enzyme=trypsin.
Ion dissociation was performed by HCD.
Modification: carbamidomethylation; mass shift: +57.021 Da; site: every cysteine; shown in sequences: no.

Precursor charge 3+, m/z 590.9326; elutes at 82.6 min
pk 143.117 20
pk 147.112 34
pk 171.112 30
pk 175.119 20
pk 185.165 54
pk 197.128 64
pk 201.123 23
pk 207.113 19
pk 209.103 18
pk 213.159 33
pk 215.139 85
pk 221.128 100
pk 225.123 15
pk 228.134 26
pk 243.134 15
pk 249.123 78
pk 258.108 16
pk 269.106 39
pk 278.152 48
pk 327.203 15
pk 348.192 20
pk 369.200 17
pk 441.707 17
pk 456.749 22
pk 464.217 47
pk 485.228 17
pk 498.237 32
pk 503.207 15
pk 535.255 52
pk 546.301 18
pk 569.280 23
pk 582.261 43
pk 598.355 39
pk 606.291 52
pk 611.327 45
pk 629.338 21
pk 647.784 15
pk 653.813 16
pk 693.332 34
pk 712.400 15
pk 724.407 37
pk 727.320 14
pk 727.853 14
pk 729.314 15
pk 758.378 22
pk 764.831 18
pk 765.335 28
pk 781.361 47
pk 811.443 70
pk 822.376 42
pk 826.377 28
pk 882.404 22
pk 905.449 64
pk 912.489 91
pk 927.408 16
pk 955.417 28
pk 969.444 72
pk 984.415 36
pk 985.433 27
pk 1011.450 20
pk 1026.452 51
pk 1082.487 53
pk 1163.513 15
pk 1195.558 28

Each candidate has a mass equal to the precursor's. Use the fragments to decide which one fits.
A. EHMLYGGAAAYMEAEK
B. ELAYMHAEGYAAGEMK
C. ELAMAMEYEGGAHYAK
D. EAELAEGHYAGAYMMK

Best fit: B
The counts of b and y ions that match are 1 for A, 14 for B, 5 for C and 2 for D.

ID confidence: almost certain, 99%
Labelled peaks: a2 at 215.139; y5 at 535.255; y6 at 606.291; y10 at 1026.452; y2 at 278.152; y4 at 464.217; y11++ at 582.261; b9-H2O at 984.415; y1 at 147.112; y14++ M+1 at 765.335; y8 at 826.377; y9 at 955.417; int(LAY) at 348.192; y14++ at 764.831; b8-H2O at 927.408; int(AEG) at 258.108; b2 at 243.134; int(AYMH) at 503.207; b2-H2O at 225.123; y12++ at 647.784; y11 at 1163.513; y13++ at 729.314; b6-H2O at 727.320